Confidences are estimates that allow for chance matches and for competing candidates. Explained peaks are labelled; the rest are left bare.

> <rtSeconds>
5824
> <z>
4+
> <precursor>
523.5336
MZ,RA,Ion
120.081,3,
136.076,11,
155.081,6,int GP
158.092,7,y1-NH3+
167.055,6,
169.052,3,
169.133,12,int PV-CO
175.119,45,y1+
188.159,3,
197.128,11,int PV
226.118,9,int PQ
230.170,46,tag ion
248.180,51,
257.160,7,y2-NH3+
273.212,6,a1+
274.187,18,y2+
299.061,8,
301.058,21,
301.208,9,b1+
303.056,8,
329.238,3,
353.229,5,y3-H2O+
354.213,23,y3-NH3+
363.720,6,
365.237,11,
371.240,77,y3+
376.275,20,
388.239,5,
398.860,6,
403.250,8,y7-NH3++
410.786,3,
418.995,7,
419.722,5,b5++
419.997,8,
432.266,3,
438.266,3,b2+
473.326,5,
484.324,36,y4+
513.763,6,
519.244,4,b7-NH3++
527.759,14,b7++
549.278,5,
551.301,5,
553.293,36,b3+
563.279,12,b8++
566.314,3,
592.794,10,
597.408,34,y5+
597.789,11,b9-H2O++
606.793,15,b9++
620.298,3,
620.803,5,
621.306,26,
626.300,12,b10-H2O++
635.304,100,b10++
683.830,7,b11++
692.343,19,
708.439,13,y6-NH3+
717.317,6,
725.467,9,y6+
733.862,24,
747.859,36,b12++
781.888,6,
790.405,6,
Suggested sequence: [TMT6plex]-AHDERSEASGPQLLPVR 99%
Modified residues: a TMT 6/10/11-plex tag on the N-terminus | Elemental formula: C86[13C]4H148N27[15N]O29 | Precursor mass error: -0.9 ppm | Cleavages seen: 14 of 16 | Neutral mass: 2090.105 Da | Residues the ladder does not order: E4-R5, S6-E7

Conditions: The sample derives from Homo sapiens. Experimental condition: material: lung tissue; clinical group: never-smoker lung adenocarcinoma without EGFR or ALK alteration; extract: tryptic peptides, high-pH reversed-phase fraction, global proteome; fraction: 2. Proteolysis was carried out with trypsin. Mass spectrometer Q Exactive, fragmentation HCD.